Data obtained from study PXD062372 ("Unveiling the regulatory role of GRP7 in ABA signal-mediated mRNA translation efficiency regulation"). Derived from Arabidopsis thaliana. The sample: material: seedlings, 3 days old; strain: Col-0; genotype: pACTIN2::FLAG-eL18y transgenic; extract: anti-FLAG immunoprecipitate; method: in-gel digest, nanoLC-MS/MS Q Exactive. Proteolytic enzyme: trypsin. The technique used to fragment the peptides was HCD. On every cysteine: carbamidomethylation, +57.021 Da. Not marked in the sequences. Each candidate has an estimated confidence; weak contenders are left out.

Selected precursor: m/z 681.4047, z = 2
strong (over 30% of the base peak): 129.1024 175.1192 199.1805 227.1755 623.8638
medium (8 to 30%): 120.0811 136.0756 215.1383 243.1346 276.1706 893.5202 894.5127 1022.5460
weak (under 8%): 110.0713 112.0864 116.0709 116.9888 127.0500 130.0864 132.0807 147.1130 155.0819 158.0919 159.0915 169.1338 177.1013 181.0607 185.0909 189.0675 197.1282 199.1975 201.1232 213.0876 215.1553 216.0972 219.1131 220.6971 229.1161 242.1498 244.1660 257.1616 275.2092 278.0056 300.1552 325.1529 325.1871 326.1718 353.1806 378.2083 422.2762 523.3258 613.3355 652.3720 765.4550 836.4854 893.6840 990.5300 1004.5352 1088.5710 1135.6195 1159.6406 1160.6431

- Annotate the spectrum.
  m/z 147.1130: y1
m/z 275.2092: y2
m/z 422.2762: y3
m/z 523.3258: y4
m/z 652.3720: y5
m/z 765.4550: y6
m/z 836.4854: y7
m/z 893.5202: y8
m/z 1022.5460: y9
m/z 1135.6195: y10
m/z 227.1755: b2
m/z 129.1024: y1-H2O
m/z 130.0864: y1-NH3
m/z 1004.5352: y9-H2O
m/z 199.1805: a2
m/z 215.1383: int LE-CO
m/z 242.1498: int GAI
m/z 243.1346: int LE
m/z 276.1706: int FK
m/z 300.1552: int LEG
m/z 120.0811: imm. F

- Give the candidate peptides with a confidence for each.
  LLLEGAIETFKK
Chance of being right: 99%

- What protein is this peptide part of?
  6,7-dimethyl-8-ribityllumazine synthase, chloroplastic (At2g44050, O80575), residues 101 to 112; number of other genes with the same peptide: 1.

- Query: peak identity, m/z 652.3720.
  The signal at m/z 652.3720 is annotated y5: the last 5 residues (ETFKK), charge 1+.

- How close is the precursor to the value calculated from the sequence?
  Against the calculated m/z of 681.4056, the error is -1.3 ppm.